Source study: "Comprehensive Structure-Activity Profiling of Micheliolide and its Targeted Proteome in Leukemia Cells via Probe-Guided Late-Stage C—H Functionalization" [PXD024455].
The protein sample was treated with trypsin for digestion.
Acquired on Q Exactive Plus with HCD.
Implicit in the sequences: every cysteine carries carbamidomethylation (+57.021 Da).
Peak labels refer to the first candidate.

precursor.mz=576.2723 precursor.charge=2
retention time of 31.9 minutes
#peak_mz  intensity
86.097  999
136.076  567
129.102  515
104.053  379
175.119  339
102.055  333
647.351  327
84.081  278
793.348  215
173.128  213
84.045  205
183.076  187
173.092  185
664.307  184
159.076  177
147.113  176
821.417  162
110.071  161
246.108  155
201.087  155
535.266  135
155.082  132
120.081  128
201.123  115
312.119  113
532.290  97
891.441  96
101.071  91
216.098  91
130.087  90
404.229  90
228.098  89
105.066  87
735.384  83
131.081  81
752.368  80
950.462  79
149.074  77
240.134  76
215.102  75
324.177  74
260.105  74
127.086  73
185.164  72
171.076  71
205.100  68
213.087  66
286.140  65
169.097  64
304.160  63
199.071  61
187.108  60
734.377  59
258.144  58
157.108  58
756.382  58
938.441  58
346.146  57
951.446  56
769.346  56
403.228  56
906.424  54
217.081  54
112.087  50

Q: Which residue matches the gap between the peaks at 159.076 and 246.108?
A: Measured gap 87.032 versus residue mass 87.032: a match to serine (S).

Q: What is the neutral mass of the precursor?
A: 1150.530 Da, found by subtracting 1.00728 from the m/z and multiplying the difference by 2.

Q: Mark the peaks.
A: 175.12 is y1 +R, 404.23 is y3 +TQ, 535.27 is y4 +M, 664.31 is y5 +E, 793.35 is y6 +E, 906.42 is y7 +L, 159.08 is b2 +TG, 246.11 is b3 +S, 157.11 is y1-H2O, 228.10 is b3-H2O, 131.08 is a2, 240.13 is int(GSL-H2O), 258.14 is int(GSL), 84.05 is imm E-H2O, 86.10 is imm L/I, 101.07 is imm Q, 102.06 is imm E, 104.05 is imm M, 112.09 is imm R-NH3

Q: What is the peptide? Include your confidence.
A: TGSLEEMTQR
Match confidence: confident, 99%